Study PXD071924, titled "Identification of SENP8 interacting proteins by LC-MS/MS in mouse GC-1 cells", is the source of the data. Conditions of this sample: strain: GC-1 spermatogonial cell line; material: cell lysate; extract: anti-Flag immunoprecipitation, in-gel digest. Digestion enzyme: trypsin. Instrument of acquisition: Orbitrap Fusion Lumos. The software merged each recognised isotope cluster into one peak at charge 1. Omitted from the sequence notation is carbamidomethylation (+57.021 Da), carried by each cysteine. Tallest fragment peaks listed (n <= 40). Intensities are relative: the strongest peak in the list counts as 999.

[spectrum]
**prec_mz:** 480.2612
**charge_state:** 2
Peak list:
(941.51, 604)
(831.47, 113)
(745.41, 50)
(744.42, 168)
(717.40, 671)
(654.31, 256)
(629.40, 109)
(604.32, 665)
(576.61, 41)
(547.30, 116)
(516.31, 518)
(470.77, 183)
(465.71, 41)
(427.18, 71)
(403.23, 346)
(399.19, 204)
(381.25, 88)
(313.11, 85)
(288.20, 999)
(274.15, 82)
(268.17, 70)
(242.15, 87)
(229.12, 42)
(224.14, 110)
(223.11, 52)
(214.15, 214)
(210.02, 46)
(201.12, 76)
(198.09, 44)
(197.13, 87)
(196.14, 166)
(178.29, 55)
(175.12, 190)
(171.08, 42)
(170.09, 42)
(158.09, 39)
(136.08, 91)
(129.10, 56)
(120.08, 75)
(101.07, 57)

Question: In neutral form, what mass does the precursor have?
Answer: Subtract 1.00728 from the m/z and multiply the result by 2: 958.508 Da.

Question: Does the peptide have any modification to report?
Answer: None to report.

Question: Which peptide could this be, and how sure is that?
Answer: QSDIIDLR [very strong]

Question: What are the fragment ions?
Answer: 101.07: a1; 158.09: y1-NH3; 175.12: y1; 198.09: b2-H2O; 201.12: int(DI-CO); 229.12: int(DI); 288.20: y2; 313.11: b3-H2O; 403.23: y3; 427.18: b4-NH3; 516.31: y4; 629.40: y5; 654.31: b6-H2O; 744.42: y6

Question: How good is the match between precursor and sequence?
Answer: Using the theoretical m/z of 480.2615, one obtains an error of -0.5 ppm.

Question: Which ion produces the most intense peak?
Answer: m/z 288.20: y2, the last 2 residues (LR), charge 1+.